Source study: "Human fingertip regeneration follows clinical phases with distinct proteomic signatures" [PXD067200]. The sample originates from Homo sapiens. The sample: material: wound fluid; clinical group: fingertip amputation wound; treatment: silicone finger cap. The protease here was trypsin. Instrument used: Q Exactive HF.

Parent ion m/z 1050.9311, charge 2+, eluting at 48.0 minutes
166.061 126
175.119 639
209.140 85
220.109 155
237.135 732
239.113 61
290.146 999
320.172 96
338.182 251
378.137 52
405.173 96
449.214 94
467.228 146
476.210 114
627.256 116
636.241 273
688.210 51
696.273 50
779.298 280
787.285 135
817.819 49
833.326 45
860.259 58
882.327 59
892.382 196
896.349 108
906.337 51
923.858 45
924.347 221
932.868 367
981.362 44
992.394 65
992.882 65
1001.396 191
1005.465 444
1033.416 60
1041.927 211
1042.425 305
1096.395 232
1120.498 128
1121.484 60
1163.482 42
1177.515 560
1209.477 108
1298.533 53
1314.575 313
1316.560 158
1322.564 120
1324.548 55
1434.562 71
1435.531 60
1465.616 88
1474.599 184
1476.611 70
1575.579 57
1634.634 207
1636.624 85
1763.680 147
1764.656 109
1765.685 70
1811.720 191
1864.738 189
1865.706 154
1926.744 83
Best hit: VHTEC(+57.02)C(+57.02)HGDLLE(+14.02)C(+57.02)ADDR
Confidence: highly likely, 90%
Chemical formula: C82H129N27O32S3
Calculated monoisotopic mass: 2099.8459 Da
Precursor mass error: +0.8 ppm
Share of listed intensity explained: 84%
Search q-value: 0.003
Protein match: Albumin (ALB, P02768)
Location: 265-281
Neutral mass: 2099.848 Da
Peak identities: y1 = 175.12; a2 = 209.14; b2 = 237.14; internal HT = 239.11; y2 = 290.15; b3-H2O = 320.17; b3 = 338.18; y3 = 405.17; b4-H2O = 449.21; b4 = 467.23; y4 = 476.21; b5 = 627.26; y5 = 636.24; y6 = 779.30; b6 = 787.29; y13(2+) = 817.82; y7 = 892.38; a7 = 896.35; b7-H2O = 906.34; y15-H2O(2+) = 923.86; b7 = 924.35; y15(2+) = 932.87; b8 = 981.36; y16-H2O(2+) = 992.39; y16-NH3(2+) = 992.88; y16(2+) = 1001.40; y8 = 1005.47; parent-H2O(2+) = 1041.93; parent-NH3(2+) = 1042.43; b9 = 1096.40; y9 = 1120.50; y10 = 1177.52; b10 = 1209.48; y11 = 1314.58; b11 = 1322.56; b12 = 1465.62; y12 = 1474.60; y13 = 1634.63; y14 = 1763.68; b15 = 1811.72; y15 = 1864.74; b16 = 1926.74